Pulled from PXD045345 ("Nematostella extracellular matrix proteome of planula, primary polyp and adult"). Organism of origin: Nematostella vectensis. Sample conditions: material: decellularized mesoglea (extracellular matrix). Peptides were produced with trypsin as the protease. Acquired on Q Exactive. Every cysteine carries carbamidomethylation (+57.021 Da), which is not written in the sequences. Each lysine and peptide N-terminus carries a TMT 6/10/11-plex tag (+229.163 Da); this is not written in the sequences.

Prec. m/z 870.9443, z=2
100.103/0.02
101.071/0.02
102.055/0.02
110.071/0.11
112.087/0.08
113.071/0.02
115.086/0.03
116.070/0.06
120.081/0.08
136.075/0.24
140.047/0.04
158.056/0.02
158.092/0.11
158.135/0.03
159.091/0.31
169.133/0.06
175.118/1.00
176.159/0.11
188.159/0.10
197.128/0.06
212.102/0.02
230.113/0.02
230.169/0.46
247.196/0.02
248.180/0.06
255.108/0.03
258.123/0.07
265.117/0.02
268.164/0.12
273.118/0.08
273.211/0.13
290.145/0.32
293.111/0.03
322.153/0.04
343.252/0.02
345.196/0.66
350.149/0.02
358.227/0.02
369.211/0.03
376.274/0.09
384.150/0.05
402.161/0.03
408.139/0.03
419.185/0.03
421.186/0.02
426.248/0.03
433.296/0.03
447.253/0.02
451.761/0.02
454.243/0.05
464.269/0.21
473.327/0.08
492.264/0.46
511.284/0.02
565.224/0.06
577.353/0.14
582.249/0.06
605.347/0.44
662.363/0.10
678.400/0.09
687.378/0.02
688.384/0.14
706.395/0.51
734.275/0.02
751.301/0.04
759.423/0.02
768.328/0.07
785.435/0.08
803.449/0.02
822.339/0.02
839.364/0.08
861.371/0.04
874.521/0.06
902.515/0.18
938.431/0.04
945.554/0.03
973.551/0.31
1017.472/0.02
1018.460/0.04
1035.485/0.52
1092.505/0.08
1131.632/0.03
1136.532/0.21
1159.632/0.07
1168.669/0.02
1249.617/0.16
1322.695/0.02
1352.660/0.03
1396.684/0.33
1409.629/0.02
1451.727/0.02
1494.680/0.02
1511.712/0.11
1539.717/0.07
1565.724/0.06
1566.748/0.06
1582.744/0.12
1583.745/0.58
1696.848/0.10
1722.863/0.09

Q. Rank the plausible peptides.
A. DFLTPVAWYEDR [confident]

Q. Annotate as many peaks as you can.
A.
102.055,Imm-E
112.087,Imm-R-NH3
120.081,Imm-F
136.075,Imm-Y
158.092,y1-NH3+
159.091,Imm-W
169.133,int. PV-CO
175.118,y1+
197.128,int. PV
230.169,whole tag
258.123,int. AW
265.117,int. YE-CO
268.164,int. PVA
273.118,y2-NH3+
290.145,y2+
293.111,int. YE
322.153,int. WY-CO
345.196,b1+
350.149,int. WY
369.211,int. TPVA
402.161,y3-NH3+
408.139,int. YED
419.185,y3+
421.186,int. AWY
454.243,int. PVAW
464.269,a2+
492.264,b2+
565.224,y4-NH3+
577.353,a3+
582.249,y4+
605.347,b3+
678.400,a4+
688.384,b4-H2O+
706.395,b4+
751.301,y5-NH3+
768.328,y5+
785.435,b5-H2O+
803.449,b5+
822.339,y6-NH3+
839.364,y6+
874.521,a6+
902.515,b6+
938.431,y7+
945.554,a7+
973.551,b7+
1017.472,y8-H2O+
1018.460,y8-NH3+
1035.485,y8+
1131.632,a8+
1136.532,y9+
1159.632,b8+
1249.617,y10+
1322.695,b9+
1396.684,y11+
1451.727,b10+
1566.748,b11+

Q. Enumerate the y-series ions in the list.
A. y1, y2, y3, y4, y5, y6, y7, y8, y9, y10 and y11.

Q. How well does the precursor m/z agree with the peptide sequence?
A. Calc. m/z 870.9434, error +1.1 ppm.